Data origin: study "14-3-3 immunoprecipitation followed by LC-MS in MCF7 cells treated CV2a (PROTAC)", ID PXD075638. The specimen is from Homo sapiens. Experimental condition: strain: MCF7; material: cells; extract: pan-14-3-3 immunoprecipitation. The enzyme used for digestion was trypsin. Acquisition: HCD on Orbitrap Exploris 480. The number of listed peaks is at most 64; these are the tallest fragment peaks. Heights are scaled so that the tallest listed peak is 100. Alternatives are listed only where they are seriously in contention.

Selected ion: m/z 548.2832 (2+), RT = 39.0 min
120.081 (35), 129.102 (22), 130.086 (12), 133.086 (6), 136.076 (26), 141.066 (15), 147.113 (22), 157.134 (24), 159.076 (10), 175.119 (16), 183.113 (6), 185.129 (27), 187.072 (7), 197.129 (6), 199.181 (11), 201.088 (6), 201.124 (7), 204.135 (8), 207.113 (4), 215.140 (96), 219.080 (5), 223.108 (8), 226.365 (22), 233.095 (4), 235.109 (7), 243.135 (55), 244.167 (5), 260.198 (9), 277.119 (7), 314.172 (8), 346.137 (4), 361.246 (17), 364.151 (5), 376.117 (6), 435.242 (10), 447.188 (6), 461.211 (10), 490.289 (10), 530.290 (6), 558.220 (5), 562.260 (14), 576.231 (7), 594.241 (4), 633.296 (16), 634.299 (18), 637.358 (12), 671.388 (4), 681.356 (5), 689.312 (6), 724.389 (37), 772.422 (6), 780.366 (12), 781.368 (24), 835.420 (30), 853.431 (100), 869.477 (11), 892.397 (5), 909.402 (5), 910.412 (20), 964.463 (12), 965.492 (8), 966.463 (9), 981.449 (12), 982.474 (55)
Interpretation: LEESFETLK, probability 99%
Modified residues: none
Share of listed intensity explained: 54%
Protein: Transmembrane and coiled-coil domains protein 1 (TMCC1, O94876)
Protein positions: 476-484
Order taken from the database: none
Explained peaks:
120.081	imm. F
129.102	y1-H2O
130.086	y1-NH3
147.113	y1
207.113	SF-CO internal
215.140	a2
235.109	SF internal
243.135	b2
260.198	y2
277.119	FE internal
361.246	y3
364.151	ESF internal
490.289	y4
637.358	y5
724.389	y6
835.420	y7-H2O
853.431	y7
964.463	y8-H2O
982.474	y8